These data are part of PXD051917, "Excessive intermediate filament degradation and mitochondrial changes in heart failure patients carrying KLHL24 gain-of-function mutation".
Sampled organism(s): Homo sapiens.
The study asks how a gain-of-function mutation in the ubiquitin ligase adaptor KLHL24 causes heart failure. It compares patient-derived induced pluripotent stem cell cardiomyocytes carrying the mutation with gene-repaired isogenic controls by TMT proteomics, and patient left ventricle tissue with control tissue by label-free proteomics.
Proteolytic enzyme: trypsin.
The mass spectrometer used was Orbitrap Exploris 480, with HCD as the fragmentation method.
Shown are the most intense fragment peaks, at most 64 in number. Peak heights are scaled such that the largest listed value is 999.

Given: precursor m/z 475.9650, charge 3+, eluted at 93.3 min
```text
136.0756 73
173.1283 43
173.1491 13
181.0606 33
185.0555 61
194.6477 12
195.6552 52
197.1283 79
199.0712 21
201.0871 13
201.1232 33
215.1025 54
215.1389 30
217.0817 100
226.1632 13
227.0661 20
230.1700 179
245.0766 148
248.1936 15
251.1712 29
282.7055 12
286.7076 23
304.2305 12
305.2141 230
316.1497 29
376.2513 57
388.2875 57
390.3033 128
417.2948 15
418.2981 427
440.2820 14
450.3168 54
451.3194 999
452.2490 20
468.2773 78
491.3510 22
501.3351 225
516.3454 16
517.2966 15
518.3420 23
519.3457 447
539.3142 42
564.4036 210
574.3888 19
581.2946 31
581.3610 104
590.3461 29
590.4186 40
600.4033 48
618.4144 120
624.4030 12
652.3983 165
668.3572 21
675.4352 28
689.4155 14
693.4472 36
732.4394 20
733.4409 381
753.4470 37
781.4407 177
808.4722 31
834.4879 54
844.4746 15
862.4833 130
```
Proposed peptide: [TMTpro]-ITVDELK[TMTpro] (0.90) or [TMTpro]-LTVDELK[TMTpro] (0.10)
Modifications: a TMTpro tag on the N-terminus and a TMTpro tag on K7
Calculated mass: 1424.8736 Da
Matched intensity: 71%
Measured neutral mass: 1424.873 Da
Peak labels for the leading candidate: TV-28 internal 173.1283, TV internal 201.1232, VD internal 215.1025, DE-28 internal 217.0817, y1(2+) 226.1632, DE-18 internal 227.0661, DE internal 245.0766, y2(2+) 282.7055, cleaved tag 305.2141, TVD internal 316.1497, a1 390.3033, b1 418.2981, y1 451.3194, a2 491.3510, b2-18 501.3351, b2 519.3457, y2 564.4036, a3 590.4186, b3-18 600.4033, b3 618.4144, y3-18 675.4352, y3 693.4472, b4 733.4409, y4 808.4722, a5 834.4879, b5-18 844.4746, b5 862.4833